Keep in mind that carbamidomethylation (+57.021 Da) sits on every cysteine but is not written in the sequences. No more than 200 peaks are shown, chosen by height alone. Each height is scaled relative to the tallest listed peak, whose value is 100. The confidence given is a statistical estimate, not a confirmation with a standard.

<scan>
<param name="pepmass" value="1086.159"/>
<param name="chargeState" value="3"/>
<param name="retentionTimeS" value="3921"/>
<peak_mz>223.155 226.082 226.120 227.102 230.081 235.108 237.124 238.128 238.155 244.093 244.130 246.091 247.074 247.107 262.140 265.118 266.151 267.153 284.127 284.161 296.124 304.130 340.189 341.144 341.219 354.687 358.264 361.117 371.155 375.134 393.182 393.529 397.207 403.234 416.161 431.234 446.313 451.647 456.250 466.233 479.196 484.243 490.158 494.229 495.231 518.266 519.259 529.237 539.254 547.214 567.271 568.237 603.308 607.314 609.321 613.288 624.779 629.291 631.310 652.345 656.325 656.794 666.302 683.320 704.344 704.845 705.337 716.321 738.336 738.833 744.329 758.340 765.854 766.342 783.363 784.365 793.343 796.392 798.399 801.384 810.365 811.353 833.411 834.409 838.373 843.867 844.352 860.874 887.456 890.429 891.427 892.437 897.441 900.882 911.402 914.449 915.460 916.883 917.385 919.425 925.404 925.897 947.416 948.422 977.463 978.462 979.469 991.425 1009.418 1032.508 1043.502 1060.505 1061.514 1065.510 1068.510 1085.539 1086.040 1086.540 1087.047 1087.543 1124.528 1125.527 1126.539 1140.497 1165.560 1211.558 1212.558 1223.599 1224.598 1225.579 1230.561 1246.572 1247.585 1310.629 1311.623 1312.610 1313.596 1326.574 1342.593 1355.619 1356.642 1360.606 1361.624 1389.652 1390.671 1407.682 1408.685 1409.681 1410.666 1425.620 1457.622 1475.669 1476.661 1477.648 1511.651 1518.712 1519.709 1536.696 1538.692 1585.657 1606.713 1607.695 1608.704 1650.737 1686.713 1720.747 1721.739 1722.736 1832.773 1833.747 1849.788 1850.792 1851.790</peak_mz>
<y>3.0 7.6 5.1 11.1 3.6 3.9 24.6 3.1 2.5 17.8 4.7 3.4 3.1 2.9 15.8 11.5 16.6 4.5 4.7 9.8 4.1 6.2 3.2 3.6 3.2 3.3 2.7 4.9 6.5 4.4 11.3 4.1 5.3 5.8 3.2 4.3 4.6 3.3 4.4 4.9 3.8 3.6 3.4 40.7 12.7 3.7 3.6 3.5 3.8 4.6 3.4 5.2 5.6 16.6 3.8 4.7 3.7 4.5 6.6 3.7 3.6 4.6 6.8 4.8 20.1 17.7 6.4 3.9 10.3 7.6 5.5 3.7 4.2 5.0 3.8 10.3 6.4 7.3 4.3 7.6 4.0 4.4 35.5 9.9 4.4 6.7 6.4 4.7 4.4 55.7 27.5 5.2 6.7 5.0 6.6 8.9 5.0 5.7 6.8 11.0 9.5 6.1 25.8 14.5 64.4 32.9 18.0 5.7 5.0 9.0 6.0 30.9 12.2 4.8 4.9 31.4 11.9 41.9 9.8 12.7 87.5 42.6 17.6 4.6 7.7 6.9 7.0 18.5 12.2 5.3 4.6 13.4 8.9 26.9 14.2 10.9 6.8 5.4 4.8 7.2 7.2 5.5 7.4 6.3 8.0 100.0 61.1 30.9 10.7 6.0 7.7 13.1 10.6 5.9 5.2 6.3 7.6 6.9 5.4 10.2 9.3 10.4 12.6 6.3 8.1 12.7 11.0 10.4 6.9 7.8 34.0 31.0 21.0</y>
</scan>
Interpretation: YTGSSSNLHIWNDMNEPSVFSGPEITMDK, very strong
Molecular formula: C141H210N36O49S2
Calculated monoisotopic mass: 3255.4489 Da
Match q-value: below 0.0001
Observed mass: 3255.455 Da
Order not fixed by the main ion series: Y1-T2, G3-L8, P23-E24, D28-K29
What each peak is:
mz,ion
262.140,y2
393.182,y3
494.229,y4
607.314,y5
833.411,y7
890.429,y8
977.463,y9
1124.528,y10
1223.599,y11
1310.629,y12
1407.682,y13
704.344,y13++
1536.696,y14
1650.737,y15
265.118,b2
810.365,b8
947.416,b9
1060.505,b10
1246.572,b11
1360.606,b12
1475.669,b13
738.336,b13++
1606.713,b14
1720.747,b15
860.874,b15++
1849.788,b16
925.404,b16++
1140.497,b20++
244.130,y2-H2O
603.308,y11-H2O++
1389.652,y13-H2O
1390.671,y13-NH3
1518.712,y14-H2O
1519.709,y14-NH3
1538.692,y28-NH3++
247.107,b2-H2O
304.130,b3-H2O
793.343,b8-NH3
1342.593,b12-H2O
1457.622,b13-H2O
1832.773,b16-NH3
916.883,b16-NH3++
237.124,a2
919.425,a9
1032.508,a10
226.082,int. NE-H2O
227.102,int. EP
235.108,int. FS
244.093,int. NE
246.091,int. MN
247.074,int. DM
266.151,int. PSV-H2O
284.161,int. PSV
340.189,int. PEI
341.144,int. NEP
361.117,int. NDM
371.155,int. SGPE
375.134,int. MNE
397.207,int. GPEI
490.158,int. DMNE
238.128,a2 13C
267.153,int. PSV-H2O 13C
495.231,y4 13C
704.845,y13++ 13C
738.833,b13++ 13C
834.409,y7 13C
891.427,y8 13C
892.437,y8 13C2
917.385,b16-NH3++ 13C
925.897,b16++ 13C
948.422,b9 13C
978.462,y9 13C
979.469,y9 13C2
1061.514,b10 13C
1125.527,y10 13C
1126.539,y10 13C2
1224.598,y11 13C
1247.585,b11 13C
1311.623,y12 13C
1408.685,y13 13C
1409.681,y13 13C2
1476.661,b13 13C
1721.739,b15 13C
1722.736,b15 13C2
1850.792,b16 13C
1851.790,b16 13C2

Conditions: Cleavage enzyme: trypsin. Peptide fragmentation: HCD.